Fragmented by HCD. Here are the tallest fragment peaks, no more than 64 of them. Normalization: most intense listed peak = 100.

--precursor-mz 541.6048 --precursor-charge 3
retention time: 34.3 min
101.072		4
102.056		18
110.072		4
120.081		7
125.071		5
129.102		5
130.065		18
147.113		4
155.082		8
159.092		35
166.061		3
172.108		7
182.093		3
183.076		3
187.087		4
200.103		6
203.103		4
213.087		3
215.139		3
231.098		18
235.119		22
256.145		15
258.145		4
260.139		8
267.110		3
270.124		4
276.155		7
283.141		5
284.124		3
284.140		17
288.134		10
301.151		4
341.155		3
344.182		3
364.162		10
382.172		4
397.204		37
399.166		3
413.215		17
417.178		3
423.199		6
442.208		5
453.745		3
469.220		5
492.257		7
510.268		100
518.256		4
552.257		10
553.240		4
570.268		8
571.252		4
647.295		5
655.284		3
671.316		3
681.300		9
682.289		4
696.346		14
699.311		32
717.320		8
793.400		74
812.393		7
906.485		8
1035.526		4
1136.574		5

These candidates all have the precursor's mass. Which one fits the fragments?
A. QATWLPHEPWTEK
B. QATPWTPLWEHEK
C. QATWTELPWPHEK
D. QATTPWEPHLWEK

C (QATWTELPWPHEK). Looking at matched b and y ions, we get 5 for A, 5 for B, 14 for C and 4 for D.

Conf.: 99%
Matched peaks:
| m/z | ion |
|---|---|
| 101.072 | a1 |
| 102.056 | E immonium |
| 110.072 | H immonium |
| 129.102 | y1-H2O |
| 147.113 | y1 |
| 159.092 | W immonium |
| 172.108 | a2 |
| 182.093 | b2-H2O |
| 183.076 | b2-NH3 |
| 200.103 | b2 |
| 203.103 | int(TE-CO) |
| 213.087 | int(TE-H2O) |
| 231.098 | int(TE) |
| 235.119 | int(PH) |
| 256.145 | int(PW-CO) |
| 258.145 | y2-H2O |
| 260.139 | int(TW-CO) |
| 267.110 | int(HE) |
| 270.124 | int(TW-H2O) |
| 276.155 | y2 |
| 283.141 | b3-H2O |
| 284.124 | b3-NH3 |
| 284.140 | int(PW) |
| 288.134 | int(TW) |
| 301.151 | b3 |
| 344.182 | int(TEL) |
| 364.162 | int(PHE) |
| 397.204 | y6²⁺ |
| 399.166 | int(WTE-H2O) |
| 413.215 | y3 |
| 417.178 | int(WTE) |
| 453.745 | y7²⁺ |
| 469.220 | b4-H2O |
| 492.257 | y4-H2O |
| 510.268 | y4 |
| 570.268 | b5-H2O |
| 571.252 | b5-NH3 |
| 647.295 | int(PWPHE) |
| 696.346 | y5 |
| 699.311 | b6-H2O |
| 717.320 | b6 |
| 793.400 | y6 |
| 812.393 | b7-H2O |
| 906.485 | y7 |
| 1035.526 | y8 |
| 1136.574 | y9 |